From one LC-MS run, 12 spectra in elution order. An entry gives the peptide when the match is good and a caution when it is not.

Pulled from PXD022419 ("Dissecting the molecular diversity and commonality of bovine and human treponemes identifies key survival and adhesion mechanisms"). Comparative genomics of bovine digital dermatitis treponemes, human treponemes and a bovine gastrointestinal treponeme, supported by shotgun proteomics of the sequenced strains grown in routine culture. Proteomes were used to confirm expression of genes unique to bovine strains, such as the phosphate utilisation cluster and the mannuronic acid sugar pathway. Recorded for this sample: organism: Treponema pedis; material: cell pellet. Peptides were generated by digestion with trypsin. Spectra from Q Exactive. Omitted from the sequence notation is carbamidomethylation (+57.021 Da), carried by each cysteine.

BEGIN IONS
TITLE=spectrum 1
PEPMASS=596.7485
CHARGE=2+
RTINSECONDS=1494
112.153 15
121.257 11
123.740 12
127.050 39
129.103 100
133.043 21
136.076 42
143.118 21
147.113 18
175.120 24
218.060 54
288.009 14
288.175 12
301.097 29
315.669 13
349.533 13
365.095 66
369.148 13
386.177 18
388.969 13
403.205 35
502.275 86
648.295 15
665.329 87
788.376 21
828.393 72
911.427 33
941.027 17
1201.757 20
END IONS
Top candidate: CGM[+15.9949]YYVNNR
Posterior probability: 0.99
Competing matches: none in contention
Fragment ions: 133.043 -> a1+; 136.076 -> imm(Y); 175.120 -> y1+; 218.060 -> b2+; 301.097 -> b3-CH4SO+; 365.095 -> b3+; 386.177 -> y3-NH3+; 403.205 -> y3+; 502.275 -> y4+; 665.329 -> y5+; 828.393 -> y6+

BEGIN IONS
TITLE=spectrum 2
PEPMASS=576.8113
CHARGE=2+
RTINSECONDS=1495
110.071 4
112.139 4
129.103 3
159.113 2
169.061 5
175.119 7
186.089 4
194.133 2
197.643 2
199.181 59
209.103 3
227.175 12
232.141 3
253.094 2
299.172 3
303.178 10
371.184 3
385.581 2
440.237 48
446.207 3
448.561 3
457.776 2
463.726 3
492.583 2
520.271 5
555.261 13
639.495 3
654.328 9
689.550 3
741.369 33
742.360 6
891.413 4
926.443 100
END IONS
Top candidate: IIGQSVDHAGR
Posterior probability: 0.99
Competing matches: none in contention
Fragment ions: 110.071 -> imm(H); 175.119 -> y1+; 186.089 -> internal-GQ; 199.181 -> a2+; 209.103 -> internal-HA; 227.175 -> b2+; 232.141 -> y2+; 253.094 -> internal-DH; 299.172 -> internal-IGQ; 303.178 -> y3+; 371.184 -> y7++; 440.237 -> y4+; 463.726 -> y9++; 520.271 -> y10++; 555.261 -> y5+; 654.328 -> y6+; 741.369 -> y7+; 926.443 -> y9+

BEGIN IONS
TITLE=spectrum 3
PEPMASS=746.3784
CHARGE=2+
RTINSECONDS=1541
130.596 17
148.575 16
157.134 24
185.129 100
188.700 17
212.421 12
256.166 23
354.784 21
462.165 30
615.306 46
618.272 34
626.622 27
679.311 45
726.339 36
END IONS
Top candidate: IAASTQLQGGM[+15.9949]EAAK
Posterior probability: 0.60
Competing matches: anything else (confidence 0.40)
Fragment ions: 157.134 -> a2+; 185.129 -> b2+; 256.166 -> b3+; 615.306 -> y7-CH4SO+; 679.311 -> y7+

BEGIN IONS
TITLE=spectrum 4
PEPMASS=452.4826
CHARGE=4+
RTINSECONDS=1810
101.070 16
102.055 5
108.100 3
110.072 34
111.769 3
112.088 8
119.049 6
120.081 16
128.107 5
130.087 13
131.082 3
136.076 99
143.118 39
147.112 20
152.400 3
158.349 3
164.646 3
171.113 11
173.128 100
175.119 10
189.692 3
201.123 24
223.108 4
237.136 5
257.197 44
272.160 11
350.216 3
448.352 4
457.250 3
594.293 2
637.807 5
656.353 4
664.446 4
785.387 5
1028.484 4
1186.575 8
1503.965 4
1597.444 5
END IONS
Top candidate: TVAVYSSADKECLHVK
Posterior probability: 0.90
Competing matches: none in contention
Fragment ions: 102.055 -> imm(E); 110.072 -> imm(H); 130.087 -> y1-NH3+; 136.076 -> imm(Y); 143.118 -> internal-VA-CO; 147.112 -> y1+; 171.113 -> internal-VA; 173.128 -> a2+; 201.123 -> b2+; 237.136 -> internal-HV; 272.160 -> b3+; 350.216 -> internal-LHV; 457.250 -> y7++; 656.353 -> y5+; 785.387 -> y6+; 1186.575 -> y10+

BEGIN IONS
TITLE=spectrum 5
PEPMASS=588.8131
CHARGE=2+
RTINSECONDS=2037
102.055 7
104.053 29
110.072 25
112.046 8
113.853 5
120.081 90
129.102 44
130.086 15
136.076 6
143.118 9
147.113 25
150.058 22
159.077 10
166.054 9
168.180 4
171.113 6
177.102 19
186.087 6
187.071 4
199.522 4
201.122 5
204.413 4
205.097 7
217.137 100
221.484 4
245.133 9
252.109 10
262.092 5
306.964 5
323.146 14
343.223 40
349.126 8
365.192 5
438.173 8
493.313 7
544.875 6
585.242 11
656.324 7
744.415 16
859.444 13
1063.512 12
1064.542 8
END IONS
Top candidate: LGFDGGHAFKK
Posterior probability: 0.99
Competing matches: none in contention
Fragment ions: 110.072 -> imm(H); 120.081 -> imm(F); 129.102 -> y1-H2O+; 130.086 -> y1-NH3+; 143.118 -> a2+; 147.113 -> y1+; 171.113 -> b2+; 252.109 -> internal-GGH; 323.146 -> internal-GGHA; 493.313 -> y4+; 744.415 -> y7+; 859.444 -> y8+

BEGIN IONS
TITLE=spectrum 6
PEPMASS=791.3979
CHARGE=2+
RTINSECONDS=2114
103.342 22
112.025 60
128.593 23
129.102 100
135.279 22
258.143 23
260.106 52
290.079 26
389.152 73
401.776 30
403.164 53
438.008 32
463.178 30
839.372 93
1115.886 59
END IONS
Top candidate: VCELLKPYSDTEK
Posterior probability: 0.90
Competing matches: none in contention
Fragment ions: 129.102 -> y1-H2O+; 258.143 -> y2-H2O+; 260.106 -> b2+; 389.152 -> b3+; 403.164 -> internal-CEL; 839.372 -> y7+

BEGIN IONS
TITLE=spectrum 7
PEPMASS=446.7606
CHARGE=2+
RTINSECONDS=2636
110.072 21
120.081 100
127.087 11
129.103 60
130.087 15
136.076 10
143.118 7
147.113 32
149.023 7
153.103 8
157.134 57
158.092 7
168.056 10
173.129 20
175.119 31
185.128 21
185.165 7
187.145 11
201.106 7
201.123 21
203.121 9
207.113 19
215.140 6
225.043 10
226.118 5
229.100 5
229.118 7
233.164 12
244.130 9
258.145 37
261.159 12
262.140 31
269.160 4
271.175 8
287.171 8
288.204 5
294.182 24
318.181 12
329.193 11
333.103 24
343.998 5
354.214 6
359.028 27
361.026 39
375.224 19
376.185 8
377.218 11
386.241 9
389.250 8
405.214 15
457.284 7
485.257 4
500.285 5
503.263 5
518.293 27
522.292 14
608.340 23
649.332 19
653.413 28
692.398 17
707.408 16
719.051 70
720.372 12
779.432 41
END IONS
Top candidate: ISGLFLDK
Posterior probability: 0.99
Competing matches: none in contention
Fragment ions: 120.081 -> imm(F); 129.103 -> y1-H2O+; 130.087 -> y1-NH3+; 147.113 -> y1+; 173.129 -> a2+; 201.123 -> b2+; 244.130 -> y2-H2O+; 258.145 -> b3+; 262.140 -> y2+; 318.181 -> internal-GLF; 375.224 -> y3+; 376.185 -> internal-FLD; 405.214 -> internal-SGLF; 500.285 -> b5-H2O+; 518.293 -> b5+; 522.292 -> y4+; 692.398 -> y6+; 779.432 -> y7+
Likely also present: KAAMTLAMETLR, charge 3, m/z 445.91; its peaks: 175.119 -> y1+; 271.175 -> b3+; 288.204 -> y2+; 389.250 -> y3+; 503.263 -> b5+; 649.332 -> y5+; 720.372 -> y6+

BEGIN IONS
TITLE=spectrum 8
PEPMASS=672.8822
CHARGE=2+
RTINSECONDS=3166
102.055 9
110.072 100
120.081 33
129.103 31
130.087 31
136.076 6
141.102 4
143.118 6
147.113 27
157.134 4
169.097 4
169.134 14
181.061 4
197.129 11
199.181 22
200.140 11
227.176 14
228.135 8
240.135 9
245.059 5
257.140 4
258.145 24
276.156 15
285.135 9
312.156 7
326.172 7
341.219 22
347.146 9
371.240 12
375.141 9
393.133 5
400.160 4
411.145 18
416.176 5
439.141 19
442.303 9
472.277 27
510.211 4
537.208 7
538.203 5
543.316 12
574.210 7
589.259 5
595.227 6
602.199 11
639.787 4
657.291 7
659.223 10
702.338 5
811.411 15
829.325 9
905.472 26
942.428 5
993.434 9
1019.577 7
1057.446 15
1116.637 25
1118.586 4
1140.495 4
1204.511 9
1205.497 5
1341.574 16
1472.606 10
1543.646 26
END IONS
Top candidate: LINVPDVYNIGK
Posterior probability: 0.90
Competing matches: none in contention
Fragment ions: 129.103 -> y1-H2O+; 130.087 -> y1-NH3+; 136.076 -> imm(Y); 147.113 -> y1+; 199.181 -> a2+; 227.176 -> b2+; 341.219 -> b3+; 905.472 -> y8+; 1118.586 -> y10+

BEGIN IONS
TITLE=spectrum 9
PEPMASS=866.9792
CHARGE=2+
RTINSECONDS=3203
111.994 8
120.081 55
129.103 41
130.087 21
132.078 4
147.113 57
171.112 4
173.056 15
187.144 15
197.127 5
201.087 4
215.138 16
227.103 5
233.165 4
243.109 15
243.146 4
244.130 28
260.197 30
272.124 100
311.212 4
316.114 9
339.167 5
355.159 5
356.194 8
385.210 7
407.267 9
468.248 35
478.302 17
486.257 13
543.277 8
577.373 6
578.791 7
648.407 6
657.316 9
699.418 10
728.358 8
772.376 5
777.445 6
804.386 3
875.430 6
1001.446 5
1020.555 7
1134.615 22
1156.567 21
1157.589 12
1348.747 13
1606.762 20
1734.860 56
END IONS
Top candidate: DGVLTINKDEAVAFIK
Posterior probability: 0.99
Competing matches: none in contention
Fragment ions: 120.081 -> imm(F); 129.103 -> y1-H2O+; 130.087 -> y1-NH3+; 147.113 -> y1+; 171.112 -> internal-AV; 173.056 -> b2+; 187.144 -> internal-LT-CO; 197.127 -> internal-LT-H2O; 201.087 -> internal-EA; 215.138 -> internal-LT; 243.146 -> internal-NK; 244.130 -> a3+; 260.197 -> y2+; 272.124 -> b3+; 316.114 -> internal-DEA; 385.210 -> b4+; 407.267 -> y3+; 468.248 -> b5-H2O+; 478.302 -> y4+; 486.257 -> b5+; 543.277 -> b10++; 577.373 -> y5+; 578.791 -> b11++; 648.407 -> y6+; 777.445 -> y7+; 1134.615 -> y10+; 1348.747 -> y12+

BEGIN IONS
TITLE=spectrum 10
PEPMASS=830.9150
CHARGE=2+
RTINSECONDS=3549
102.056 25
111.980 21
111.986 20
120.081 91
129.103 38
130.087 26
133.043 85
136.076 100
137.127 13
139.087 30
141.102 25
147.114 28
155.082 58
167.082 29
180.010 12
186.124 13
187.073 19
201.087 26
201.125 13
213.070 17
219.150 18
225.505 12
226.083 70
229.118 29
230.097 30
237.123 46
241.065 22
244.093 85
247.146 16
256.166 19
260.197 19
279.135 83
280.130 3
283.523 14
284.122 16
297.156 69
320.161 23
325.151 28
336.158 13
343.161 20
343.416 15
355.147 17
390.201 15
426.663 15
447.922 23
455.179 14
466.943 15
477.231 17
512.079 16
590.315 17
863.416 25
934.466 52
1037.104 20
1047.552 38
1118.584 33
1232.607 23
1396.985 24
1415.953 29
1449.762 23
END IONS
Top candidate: ENVEAAIATCLNDIK
Posterior probability: 0.99
Competing matches: none in contention
Fragment ions: 102.056 -> a1+; 129.103 -> y1-H2O+; 130.087 -> y1-NH3+; 133.043 -> imm(C(cam)); 147.114 -> y1+; 226.083 -> b2-H2O+; 244.093 -> b2+; 256.166 -> internal-AAI; 260.197 -> y2+; 325.151 -> b3-H2O+; 343.161 -> b3+; 455.179 -> b4-NH3+; 934.466 -> y8+; 1047.552 -> y9+; 1118.584 -> y10+

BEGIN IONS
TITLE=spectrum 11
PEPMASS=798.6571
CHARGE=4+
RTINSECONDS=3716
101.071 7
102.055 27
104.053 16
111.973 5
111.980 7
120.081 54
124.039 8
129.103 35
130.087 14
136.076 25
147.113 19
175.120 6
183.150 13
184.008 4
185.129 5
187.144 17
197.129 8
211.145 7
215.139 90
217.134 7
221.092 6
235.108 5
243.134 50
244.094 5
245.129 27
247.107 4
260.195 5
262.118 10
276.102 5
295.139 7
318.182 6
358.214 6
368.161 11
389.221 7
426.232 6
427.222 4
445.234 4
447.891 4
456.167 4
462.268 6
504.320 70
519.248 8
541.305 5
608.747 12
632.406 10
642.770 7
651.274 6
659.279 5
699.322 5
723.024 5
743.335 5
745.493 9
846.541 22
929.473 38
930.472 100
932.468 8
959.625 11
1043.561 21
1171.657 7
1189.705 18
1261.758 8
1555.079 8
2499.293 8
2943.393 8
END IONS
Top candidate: LEAGM[+15.9949]PLYGHEMNEETLATELTLKPFIK
Posterior probability: 0.45
Competing matches: LEAGMPLYGHEM[+15.9949]NEETLATELTLKPFIK (confidence 0.45)
The doubt is over which residue is modified.
Fragment ions for the leading candidate: 102.055 -> imm(E); 104.053 -> imm(M); 120.081 -> imm(F); 129.103 -> y1-H2O+; 130.087 -> y1-NH3+; 136.076 -> imm(Y); 147.113 -> y1+; 183.150 -> internal-PL-CO; 185.129 -> internal-LA; 211.145 -> internal-PL; 215.139 -> a2+; 217.134 -> internal-PF-CO; 221.092 -> internal-YG; 243.134 -> b2+; 244.094 -> internal-NE; 245.129 -> internal-PF; 260.195 -> y2+; 276.102 -> internal-AGM[+15.9949]; 504.320 -> y4+; 632.406 -> y5+; 745.493 -> y6+; 846.541 -> y7+; 959.625 -> y8+; 1189.705 -> y10+

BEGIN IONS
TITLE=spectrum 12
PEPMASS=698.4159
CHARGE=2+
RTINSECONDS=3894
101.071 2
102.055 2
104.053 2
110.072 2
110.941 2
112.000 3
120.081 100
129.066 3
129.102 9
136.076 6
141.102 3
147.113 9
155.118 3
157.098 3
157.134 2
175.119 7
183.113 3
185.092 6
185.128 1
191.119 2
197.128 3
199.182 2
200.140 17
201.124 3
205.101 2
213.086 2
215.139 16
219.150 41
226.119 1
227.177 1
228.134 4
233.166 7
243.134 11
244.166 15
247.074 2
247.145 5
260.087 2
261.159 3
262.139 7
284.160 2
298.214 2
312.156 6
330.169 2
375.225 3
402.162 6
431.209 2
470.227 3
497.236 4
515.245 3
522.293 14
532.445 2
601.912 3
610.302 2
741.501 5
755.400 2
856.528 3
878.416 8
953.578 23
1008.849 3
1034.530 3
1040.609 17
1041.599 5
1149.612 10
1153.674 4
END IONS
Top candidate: ELISPDVLILGAR
Posterior probability: 0.99
Competing matches: none in contention
Fragment ions: 102.055 -> a1+; 175.119 -> y1+; 215.139 -> a2+; 243.134 -> b2+; 312.156 -> internal-PDV; 522.293 -> b5-H2O+; 741.501 -> y7+; 856.528 -> y8+; 953.578 -> y9+; 1040.609 -> y10+